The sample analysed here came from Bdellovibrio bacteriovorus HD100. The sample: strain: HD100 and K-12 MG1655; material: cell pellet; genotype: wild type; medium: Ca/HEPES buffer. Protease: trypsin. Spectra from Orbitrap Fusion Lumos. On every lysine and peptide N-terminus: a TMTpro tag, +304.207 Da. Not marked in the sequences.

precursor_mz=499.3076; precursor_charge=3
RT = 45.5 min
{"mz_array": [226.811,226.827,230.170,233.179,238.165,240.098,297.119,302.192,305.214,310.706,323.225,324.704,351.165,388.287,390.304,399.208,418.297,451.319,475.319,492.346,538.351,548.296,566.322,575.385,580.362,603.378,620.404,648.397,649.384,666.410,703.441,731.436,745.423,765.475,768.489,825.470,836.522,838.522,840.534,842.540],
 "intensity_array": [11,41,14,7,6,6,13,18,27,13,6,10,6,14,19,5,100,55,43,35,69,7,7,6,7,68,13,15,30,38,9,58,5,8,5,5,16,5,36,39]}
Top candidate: IGQQVQSK
Match confidence: 0.99
Could also be: -
Modified residues: only the fixed ones; Chemical formula: C53[13C]14H116N14[15N]4O19; Monoisotopic mass: 1494.9015 Da; Explained intensity: 62%; Bonds covered: 7 of 7; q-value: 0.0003; Protein's organism: Bdellovibrio bacteriovorus; Order not shown by the fragments: none
Peak annotations: 451.319 = y1, 538.351 = y2, 666.410 = y3, 765.475 = y4, 418.297 = b1, 475.319 = b2, 603.378 = b3, 731.436 = b4, 648.397 = y3-H2O, 649.384 = y3-NH3, 324.704 = y3-H2O²⁺, 390.304 = a1, 575.385 = a3, 703.441 = a4, 305.214 = cleaved tag